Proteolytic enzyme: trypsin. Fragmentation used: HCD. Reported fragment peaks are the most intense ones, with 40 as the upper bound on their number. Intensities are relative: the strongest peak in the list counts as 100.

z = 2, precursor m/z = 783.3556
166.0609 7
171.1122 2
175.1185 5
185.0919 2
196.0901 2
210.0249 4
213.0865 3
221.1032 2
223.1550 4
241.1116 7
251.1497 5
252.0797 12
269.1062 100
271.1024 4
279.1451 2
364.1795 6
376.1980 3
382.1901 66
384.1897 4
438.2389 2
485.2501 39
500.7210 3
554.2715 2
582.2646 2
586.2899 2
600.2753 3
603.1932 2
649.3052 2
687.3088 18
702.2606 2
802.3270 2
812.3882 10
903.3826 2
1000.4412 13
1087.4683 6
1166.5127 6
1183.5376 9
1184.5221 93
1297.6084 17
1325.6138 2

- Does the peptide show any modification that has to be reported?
  Yes, the peptide has deamidation on N10.

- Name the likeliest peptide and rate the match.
    MHLPSPTDSN(+0.98)FYR: firm, 99%

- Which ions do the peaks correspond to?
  {"175.1185": "y1", "185.0919": "internal-PS", "223.1550": "internal-HL-CO", "241.1116": "a2", "251.1497": "internal-HL", "269.1062": "b2", "364.1795": "b3-H2O", "382.1901": "b3", "485.2501": "y3", "500.7210": "y8++", "582.2646": "y4-H2O", "600.2753": "y4", "649.3052": "y11++", "687.3088": "y5", "903.3826": "y7", "1000.4412": "y8", "1087.4683": "y9", "1166.5127": "y10-H2O", "1184.5221": "y10", "1297.6084": "y11"}

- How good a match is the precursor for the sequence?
  Against the calculated m/z of 783.3563, the error is -0.9 ppm.

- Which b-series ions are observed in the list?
  b2 and b3.